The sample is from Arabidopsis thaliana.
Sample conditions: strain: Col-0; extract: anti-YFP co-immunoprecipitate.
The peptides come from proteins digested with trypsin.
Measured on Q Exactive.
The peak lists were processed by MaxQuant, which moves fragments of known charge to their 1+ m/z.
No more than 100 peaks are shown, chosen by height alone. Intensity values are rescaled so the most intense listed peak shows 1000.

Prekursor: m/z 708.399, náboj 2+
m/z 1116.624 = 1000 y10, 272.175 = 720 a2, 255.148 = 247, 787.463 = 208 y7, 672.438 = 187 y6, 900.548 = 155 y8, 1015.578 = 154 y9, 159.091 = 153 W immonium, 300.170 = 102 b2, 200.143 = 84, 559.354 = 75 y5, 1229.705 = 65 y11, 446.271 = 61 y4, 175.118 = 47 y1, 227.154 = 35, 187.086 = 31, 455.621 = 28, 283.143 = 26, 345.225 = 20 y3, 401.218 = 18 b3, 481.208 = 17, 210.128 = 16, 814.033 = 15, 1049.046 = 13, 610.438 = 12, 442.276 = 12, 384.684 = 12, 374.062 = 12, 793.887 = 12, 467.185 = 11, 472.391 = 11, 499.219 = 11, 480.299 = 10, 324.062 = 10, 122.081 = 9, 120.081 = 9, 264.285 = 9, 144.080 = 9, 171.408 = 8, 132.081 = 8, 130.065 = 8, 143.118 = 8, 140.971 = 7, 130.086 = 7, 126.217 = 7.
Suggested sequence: WITDLDLLTGLR, 99%
Monoisotopic mass: 1414.7820 Da
Intensity explained: 81%
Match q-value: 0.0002
Observed mass: 1414.783 Da